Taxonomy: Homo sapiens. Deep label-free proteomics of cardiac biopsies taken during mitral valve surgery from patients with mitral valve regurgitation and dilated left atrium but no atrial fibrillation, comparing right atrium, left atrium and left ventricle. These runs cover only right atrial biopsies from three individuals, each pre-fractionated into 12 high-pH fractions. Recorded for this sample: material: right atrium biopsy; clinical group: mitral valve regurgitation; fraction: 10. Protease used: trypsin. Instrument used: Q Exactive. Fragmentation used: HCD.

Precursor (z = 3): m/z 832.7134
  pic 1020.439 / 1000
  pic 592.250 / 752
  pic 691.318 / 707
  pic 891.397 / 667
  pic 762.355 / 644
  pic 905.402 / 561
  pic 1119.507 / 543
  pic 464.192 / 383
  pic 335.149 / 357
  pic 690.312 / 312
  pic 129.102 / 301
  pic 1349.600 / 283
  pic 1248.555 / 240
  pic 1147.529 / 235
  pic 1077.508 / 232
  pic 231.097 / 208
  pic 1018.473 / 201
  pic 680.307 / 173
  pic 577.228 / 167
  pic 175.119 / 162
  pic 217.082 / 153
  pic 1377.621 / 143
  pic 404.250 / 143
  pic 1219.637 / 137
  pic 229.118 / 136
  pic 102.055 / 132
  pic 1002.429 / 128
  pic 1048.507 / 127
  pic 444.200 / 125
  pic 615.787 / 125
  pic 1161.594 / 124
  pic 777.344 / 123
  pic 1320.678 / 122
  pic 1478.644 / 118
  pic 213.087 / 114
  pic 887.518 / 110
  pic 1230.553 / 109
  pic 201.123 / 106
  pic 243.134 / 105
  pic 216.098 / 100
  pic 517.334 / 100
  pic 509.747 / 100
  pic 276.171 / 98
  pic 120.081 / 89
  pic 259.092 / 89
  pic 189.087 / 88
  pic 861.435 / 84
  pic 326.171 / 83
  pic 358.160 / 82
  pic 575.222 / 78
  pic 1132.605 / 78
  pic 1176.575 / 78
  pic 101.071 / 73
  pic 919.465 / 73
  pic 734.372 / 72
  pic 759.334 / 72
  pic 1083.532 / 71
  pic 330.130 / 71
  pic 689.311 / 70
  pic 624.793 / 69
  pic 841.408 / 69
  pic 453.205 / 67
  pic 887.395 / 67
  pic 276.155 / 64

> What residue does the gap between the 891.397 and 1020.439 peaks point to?
The distance between the peaks is 129.042, which fits the residue mass of glutamate (E), 129.043.

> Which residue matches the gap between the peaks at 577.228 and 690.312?
Subtraction gives 113.084, which matches the residue mass of leucine or isoleucine (L/I) (113.084).

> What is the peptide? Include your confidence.
KM(ox)DADLSQLQ(deam)TEVEEAVQEC(cam)R 99%

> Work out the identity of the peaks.
175.119 y1 +R | 335.149 y2 +C(cam) | 464.192 y3 +E | 592.250 y4 +Q | 691.318 y5 +V | 762.355 y6 +A | 891.397 y7 +E | 1020.439 y8 +E | 1119.507 y9 +V | 1349.600 y11 +TE | 1478.644 y12 +Q(deam) | 577.228 b5 | 690.312 b6 +L | 777.344 b7 +S | 905.402 b8 +Q | 453.205 b8^2+ | 509.747 b9^2+ +L | 1147.529 b10 +Q(deam) | 624.793 b11^2+ +T | 1377.621 b12 +E | 689.311 b12^2+ | 575.222 y4-NH3 | 1002.429 y8-H2O | 759.334 b7-H2O | 841.408 b8-CH4SO | 887.395 b8-H2O | 1083.532 b10-CH4SO | 615.787 b11-H2O^2+ | 680.307 b12-H2O^2+ | 201.123 internal LS | 213.087 internal Q(deam)T-H2O | 216.098 internal SQ | 229.118 internal DL | 231.097 internal Q(deam)T | 243.134 internal LQ(deam) | 259.092 internal EE | 330.130 internal EEA | 358.160 internal EVE | 101.071 immonium Q | 102.055 immonium E

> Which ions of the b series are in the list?
b5, b6, b7, b8, b9, b10, b11 and b12.

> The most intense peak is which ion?
m/z 1020.439: y8, the last 8 residues (EEAVQECR), charge 1+.